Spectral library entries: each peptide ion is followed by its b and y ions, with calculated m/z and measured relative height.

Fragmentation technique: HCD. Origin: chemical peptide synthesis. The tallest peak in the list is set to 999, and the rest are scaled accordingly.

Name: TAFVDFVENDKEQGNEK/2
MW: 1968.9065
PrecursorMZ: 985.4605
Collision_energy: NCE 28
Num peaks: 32
147.113 73 y1
173.092 252 b2
276.155 114 y2
320.160 999 b3
390.198 61 y3
419.229 214 b4
447.220 325 y4
534.256 319 b5
575.278 228 y5
595.768 22 y10²⁺
645.302 34 y11²⁺
681.324 377 b6
704.321 220 y6
718.836 346 y12²⁺
776.350 410 y13²⁺
780.393 159 b7
825.884 475 y14²⁺
832.416 295 y7
899.418 812 y15²⁺
909.435 62 b8
912.408 80 b16²⁺
934.937 76 y16²⁺
947.443 199 y8
1061.486 433 y9
1138.505 66 b10
1190.528 822 y10
1289.597 449 y11
1395.643 85 b12
1436.665 280 y12
1523.701 57 b13
1551.692 337 y13
1650.761 84 y14

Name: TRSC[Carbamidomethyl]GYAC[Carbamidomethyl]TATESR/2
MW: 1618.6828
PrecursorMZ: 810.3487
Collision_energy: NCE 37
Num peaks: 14
175.119 418 y1
262.151 999 y2
345.188 150 b3
492.241 99 y4
664.326 149 y6
796.341 151 b7
824.357 215 y7
895.394 332 y8
1058.457 152 y9
1115.479 258 y10
1128.456 129 b10
1275.509 118 y11
1358.546 208 b12
1362.541 389 y12

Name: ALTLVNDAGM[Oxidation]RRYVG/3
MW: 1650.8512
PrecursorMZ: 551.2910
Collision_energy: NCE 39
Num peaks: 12
175.108 52 y2
185.128 999 b2
286.176 335 b3
325.690 55 y5²⁺
463.237 658 y8²⁺
494.272 174 y4
520.751 71 y9²⁺
577.772 316 y10²⁺
627.306 701 y11²⁺
650.373 71 y5
683.848 315 y12²⁺
734.372 497 y13²⁺

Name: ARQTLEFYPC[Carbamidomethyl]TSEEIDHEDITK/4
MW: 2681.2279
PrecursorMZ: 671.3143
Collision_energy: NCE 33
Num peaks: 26
147.113 178 y1
248.160 123 y2
350.193 47 b6²⁺
361.245 89 y3
423.727 57 b7²⁺
457.252 80 b4
476.271 64 y4
505.259 45 b8²⁺
558.582 553 y14³⁺
570.336 110 b5
605.314 87 y5
612.937 68 y15³⁺
658.304 96 y11²⁺
699.378 744 b6
708.828 120 y12²⁺
742.373 159 y6
788.843 207 y13²⁺
837.370 999 y14²⁺
846.447 937 b7
857.400 155 y7
918.901 60 y15²⁺
970.484 61 y8
1009.510 259 b8
1099.527 92 y9
1315.601 79 y11
1416.649 137 y12

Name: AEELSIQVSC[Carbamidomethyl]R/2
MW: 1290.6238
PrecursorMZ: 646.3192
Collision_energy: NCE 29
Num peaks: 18
175.119 50 y1
201.087 529 b2
330.130 436 b3
335.150 86 y2
422.182 310 y3
443.214 77 b4
481.758 12 y8²⁺
521.250 295 y4
530.246 63 b5
546.279 9 y9²⁺
643.330 12 b6
649.309 577 y5
762.393 389 y6
849.425 999 y7
870.457 12 b8
957.489 9 b9
962.509 334 y8
1091.551 245 y9

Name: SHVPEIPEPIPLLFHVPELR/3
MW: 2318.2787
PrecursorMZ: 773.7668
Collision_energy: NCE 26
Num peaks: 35
175.119 25 y1
225.098 428 b2
288.203 67 y2
324.167 908 b3
375.716 15 y6²⁺
421.219 6 b4
445.224 9 b8²⁺
449.251 8 y7²⁺
493.751 22 b9²⁺
505.793 8 y8²⁺
514.298 104 y4
550.262 8 b5
598.819 14 b11²⁺
610.861 160 y10²⁺
613.367 35 y5
655.361 17 b12²⁺
663.346 106 b6
711.903 16 b13²⁺
715.930 82 y12²⁺
750.426 59 y6
828.977 348 y14²⁺
853.967 8 b15²⁺
885.519 78 y15²⁺
889.441 56 b8
897.494 52 y7
903.501 20 b16²⁺
950.041 7 y16²⁺
998.567 999 y17²⁺
1010.578 25 y8
1016.549 19 b18²⁺
1048.101 99 y18²⁺
1099.578 54 b10
1220.715 133 y10
1430.852 37 y12
1656.947 31 y14

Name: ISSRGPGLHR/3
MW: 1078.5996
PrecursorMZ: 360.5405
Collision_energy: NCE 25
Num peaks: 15
156.593 1 y2²⁺
175.119 39 y1
201.123 13 b2
213.135 1 y3²⁺
312.178 12 y2
318.682 2 y6²⁺
396.733 4 y7²⁺
425.262 2 y3
440.249 174 y8²⁺
444.257 2 b4
482.283 8 y4
483.765 999 y9²⁺
579.336 5 y5
636.358 13 y6
655.352 7 b7